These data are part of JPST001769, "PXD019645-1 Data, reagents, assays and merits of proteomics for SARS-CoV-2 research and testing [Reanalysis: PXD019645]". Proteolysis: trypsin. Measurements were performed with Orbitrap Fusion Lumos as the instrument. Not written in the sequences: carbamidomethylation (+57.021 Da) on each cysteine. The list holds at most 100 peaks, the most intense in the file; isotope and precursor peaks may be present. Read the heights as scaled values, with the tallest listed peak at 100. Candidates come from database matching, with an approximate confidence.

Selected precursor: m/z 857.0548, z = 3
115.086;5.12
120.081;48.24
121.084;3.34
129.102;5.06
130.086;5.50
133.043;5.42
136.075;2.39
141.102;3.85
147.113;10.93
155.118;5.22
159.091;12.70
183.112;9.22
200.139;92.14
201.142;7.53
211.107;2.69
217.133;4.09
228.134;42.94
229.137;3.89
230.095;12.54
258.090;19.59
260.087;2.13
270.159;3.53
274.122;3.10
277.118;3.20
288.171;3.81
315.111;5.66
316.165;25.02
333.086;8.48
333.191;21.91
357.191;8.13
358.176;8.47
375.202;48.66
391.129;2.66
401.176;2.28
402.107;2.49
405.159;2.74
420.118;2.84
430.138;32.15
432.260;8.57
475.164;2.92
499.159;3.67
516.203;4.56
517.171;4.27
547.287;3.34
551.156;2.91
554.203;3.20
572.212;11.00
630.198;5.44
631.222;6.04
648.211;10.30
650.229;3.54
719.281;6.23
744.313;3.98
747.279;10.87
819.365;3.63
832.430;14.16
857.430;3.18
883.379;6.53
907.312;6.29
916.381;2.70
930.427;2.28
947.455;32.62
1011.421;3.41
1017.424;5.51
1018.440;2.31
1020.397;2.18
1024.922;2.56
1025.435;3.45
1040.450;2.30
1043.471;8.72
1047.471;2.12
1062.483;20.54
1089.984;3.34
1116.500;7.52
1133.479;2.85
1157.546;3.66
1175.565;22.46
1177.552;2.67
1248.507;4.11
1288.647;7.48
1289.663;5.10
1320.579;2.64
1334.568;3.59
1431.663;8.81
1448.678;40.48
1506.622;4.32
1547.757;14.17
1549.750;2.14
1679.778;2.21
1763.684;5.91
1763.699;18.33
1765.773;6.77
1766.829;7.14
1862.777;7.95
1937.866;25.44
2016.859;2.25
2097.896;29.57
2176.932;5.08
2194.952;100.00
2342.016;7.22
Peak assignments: y18 (2194.952); a2 (200.139); b3 (375.202); imm. F (120.081); b2 (228.134); y11 (1448.678); y7 (947.455); int PCGD (430.138); y17 (2097.896); y16 (1937.866); y2-NH3 (316.165); y9 (1175.565); y2 (333.191); y8 (1062.483); int PC (258.090); y12 (1547.757); y6 (832.430); imm. W (159.091); int PC-CO (230.095); y1 (147.113); int PCGDSM (648.211); y11-NH3 (1431.663); y3 (432.260); int CGD (333.086); b3-NH3 (358.176); b3-H2O (357.191); a2 M+1 (201.142); y10 (1288.647); y19 (2342.016); int PCG (315.111); y1-NH3 (130.086); imm. C(cam) (133.043); y18-H2O (2176.932); y1-H2O (129.102); int DDRE (516.203); int PCGDS (517.171); b2 M+1 (229.137); y9-H2O (1157.546); y4 (547.287); imm. F M+1 (121.084); int CI (274.122); int CGDS (420.118); int FPC (405.159); b2-NH3 (211.107); int GDSM (391.129); y17-H2O²⁺ (1040.450); y7-NH3 (930.427); int DRE (401.176); int GDS (260.087)
Peptide candidates:
* NLFPCGDSMVCIIDDREDVWK (high, 99%)
Mods: only the fixed ones; Error: -0.8 ppm; Cleavages seen: 15 of 20; Order not fixed by the main ion series: N1-L2, G6-M9, R16-E17